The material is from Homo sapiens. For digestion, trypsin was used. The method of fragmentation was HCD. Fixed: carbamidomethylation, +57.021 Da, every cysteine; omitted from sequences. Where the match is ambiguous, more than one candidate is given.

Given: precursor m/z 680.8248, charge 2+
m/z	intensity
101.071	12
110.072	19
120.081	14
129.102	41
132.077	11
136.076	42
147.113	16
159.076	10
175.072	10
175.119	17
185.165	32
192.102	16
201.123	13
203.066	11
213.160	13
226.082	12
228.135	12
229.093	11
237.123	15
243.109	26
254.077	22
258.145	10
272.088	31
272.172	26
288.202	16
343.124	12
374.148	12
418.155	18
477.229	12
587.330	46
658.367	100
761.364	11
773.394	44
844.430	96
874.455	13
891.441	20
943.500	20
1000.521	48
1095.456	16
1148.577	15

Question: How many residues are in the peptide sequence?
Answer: The peptide has 14 residues.

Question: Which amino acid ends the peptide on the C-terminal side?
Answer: Arginine, R.

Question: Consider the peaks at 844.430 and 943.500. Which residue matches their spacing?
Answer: Difference 99.070, in line with valine (V) (residue mass 99.068).

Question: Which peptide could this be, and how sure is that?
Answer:
1. DSSAGVADAPAFPR - high

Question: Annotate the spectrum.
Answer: 120.08 imm F, 159.08 int SA, 175.07 a2, 175.12 y1, 203.07 b2, 228.14 int AGV, 272.09 b3-H2O, 272.17 y2, 343.12 b4-H2O, 418.16 b5, 587.33 y5, 658.37 y6, 773.39 y7, 844.43 y8, 943.50 y9, 1000.52 y10

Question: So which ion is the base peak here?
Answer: The signal at m/z 658.367 is annotated y6: the last 6 residues (APAFPR), charge 1+.

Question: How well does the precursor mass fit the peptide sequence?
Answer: The error is -5.0 ppm relative to the theoretical m/z of 680.8282.

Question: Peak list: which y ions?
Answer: y1, y2, y5, y6, y7, y8, y9 and y10.